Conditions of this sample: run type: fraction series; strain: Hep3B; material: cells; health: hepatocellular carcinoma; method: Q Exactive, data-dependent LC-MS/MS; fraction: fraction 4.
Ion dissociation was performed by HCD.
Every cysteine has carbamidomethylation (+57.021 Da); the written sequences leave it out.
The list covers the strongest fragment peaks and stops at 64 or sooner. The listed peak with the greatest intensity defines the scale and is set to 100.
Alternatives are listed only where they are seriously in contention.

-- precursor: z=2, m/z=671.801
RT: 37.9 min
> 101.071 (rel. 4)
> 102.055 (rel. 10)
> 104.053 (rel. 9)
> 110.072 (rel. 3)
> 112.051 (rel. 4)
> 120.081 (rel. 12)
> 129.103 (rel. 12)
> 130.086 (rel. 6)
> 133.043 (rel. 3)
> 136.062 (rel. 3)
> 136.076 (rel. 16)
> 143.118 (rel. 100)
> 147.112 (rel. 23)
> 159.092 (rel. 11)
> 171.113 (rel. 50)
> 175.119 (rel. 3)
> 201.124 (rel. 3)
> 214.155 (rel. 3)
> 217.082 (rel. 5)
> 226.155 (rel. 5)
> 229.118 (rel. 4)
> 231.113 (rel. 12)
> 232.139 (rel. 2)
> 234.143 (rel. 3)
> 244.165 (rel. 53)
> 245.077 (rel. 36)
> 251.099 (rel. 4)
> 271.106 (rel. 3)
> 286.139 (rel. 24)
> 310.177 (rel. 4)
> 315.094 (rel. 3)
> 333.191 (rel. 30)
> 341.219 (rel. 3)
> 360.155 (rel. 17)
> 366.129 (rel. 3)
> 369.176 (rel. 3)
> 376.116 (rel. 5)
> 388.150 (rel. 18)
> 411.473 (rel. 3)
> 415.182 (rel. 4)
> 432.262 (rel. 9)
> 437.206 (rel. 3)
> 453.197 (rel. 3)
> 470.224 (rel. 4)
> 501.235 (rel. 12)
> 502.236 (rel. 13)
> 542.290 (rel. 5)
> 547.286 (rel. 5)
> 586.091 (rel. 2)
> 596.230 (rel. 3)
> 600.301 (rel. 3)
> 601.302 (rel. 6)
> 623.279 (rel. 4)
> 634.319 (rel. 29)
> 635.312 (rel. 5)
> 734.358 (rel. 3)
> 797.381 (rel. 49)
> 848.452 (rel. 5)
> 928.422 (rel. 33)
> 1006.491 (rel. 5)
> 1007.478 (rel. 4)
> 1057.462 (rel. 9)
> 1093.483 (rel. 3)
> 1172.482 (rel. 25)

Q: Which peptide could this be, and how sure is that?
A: GLDEMYSDVWK, 99%

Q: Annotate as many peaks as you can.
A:
147.11,y1+
333.19,y2+
432.26,y3+
547.29,y4+
634.32,y5+
797.38,y6+
928.42,y7+
1057.46,y8+
1172.48,y9+
171.11,b2+
286.14,b3+
415.18,b4+
129.10,y1-H2O+
130.09,y1-NH3+
143.12,a2+
201.12,internal LD-CO
217.08,internal DE-CO
229.12,internal LD
245.08,internal DE
366.13,internal YSD
376.12,internal DEM
102.06,Imm-E
104.05,Imm-M
136.08,Imm-Y
159.09,Imm-W